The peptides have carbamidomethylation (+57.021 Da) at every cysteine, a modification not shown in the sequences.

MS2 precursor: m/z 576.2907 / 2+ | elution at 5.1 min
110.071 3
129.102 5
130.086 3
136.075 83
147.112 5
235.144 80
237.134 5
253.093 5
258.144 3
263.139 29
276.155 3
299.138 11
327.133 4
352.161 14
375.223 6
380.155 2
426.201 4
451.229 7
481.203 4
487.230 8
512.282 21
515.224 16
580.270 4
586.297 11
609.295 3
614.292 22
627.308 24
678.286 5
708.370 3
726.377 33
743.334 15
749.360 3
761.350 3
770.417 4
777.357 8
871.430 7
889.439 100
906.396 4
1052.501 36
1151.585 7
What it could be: {"VYYVDHVEK": 0.99}
Calculated mass: 1150.5659 Da
Explained intensity: 86%
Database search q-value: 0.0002
Precursor neutral mass: 1150.567 Da
Order not fixed by the main ion series: none
Marked peaks: 147.112 (y1), 276.155 (y2), 375.223 (y3), 512.282 (y4), 627.308 (y5), 726.377 (y6), 889.439 (y7), 1052.501 (y8), 263.139 (b2), 426.201 (b3), 777.357 (b6), 129.102 (y1-H2O), 130.086 (y1-NH3), 258.144 (y2-H2O), 609.295 (y5-H2O), 708.370 (y6-H2O), 871.430 (y7-H2O), 235.144 (a2), 749.360 (a6), 237.134 (int(HV)), 253.093 (int(DH)), 299.138 (int(YY-CO)), 327.133 (int(YY)), 352.161 (int(VDH)), 451.229 (int(VDHV)), 481.203 (int(DHVE)), 515.224 (int(YVDH)), 110.071 (immonium H), 136.075 (immonium Y)

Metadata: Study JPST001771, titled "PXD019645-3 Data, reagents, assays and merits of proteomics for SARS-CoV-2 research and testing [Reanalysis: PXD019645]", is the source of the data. The sample: material: cells. Digestion enzyme: trypsin. Acquisition instrument: Orbitrap Fusion Lumos.